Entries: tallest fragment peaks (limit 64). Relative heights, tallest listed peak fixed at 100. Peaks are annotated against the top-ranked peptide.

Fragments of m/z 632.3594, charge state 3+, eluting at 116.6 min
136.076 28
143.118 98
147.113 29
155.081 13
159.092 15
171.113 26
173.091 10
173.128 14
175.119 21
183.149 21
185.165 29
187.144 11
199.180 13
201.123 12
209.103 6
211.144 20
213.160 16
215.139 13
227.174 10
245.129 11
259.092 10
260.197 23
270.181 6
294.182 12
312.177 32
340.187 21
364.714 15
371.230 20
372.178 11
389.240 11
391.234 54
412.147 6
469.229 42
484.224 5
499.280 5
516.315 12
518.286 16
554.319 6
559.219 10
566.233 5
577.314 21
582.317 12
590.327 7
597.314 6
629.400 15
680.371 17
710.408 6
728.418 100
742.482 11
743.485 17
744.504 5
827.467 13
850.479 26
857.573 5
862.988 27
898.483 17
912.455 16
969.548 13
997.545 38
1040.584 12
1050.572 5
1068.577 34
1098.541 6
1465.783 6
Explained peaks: 147.11 = y1, 260.20 = y2, 389.24 = y3, 518.29 = y4, 728.42 = y6, 364.71 = y6++, 862.99 = y15++, 171.11 = b2, 850.48 = b8, 997.55 = b9, 499.28 = b9++, 1068.58 = b10, 371.23 = y3-H2O, 710.41 = y6-H2O, 1050.57 = b10-H2O, 143.12 = a2, 969.55 = a9, 1040.58 = a10, 183.15 = int PL-CO, 187.14 = int IT-CO, 211.14 = int PL, 215.14 = int IT, 259.09 = int EE, 340.19 = int PLE, 372.18 = int LEE, 469.23 = int PLEE, 582.32 = int PLEEL
Top candidate: GITLRPPDFAVPLEELK, 99%
Mods: none
Chemical formula: C88H143N21O25
Precursor mass error: -0.0 ppm
Bonds covered: 9 of 16
Precursor neutral mass: 1894.056 Da
Order taken from the database: G1-I2, T3-D8, P12-L13
Another precursor seems to contribute: IVGIIGDQWSDLLGDHR, charge 3, m/z 632.00; its peaks: 175.12 = y1, 213.16 = b2, 270.18 = b3, 312.18 = y2, 484.22 = y4, 597.31 = y5, 912.46 = y8, 1098.54 = y9

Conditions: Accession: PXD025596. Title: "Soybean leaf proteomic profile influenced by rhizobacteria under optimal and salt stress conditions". The sample comes from Glycine max. Conditions of this sample: material: leaf; setting: growth chamber, vermiculite; time: 28 days after planting. Digestion of the proteins employed trypsin. Instrument = Q Exactive HF.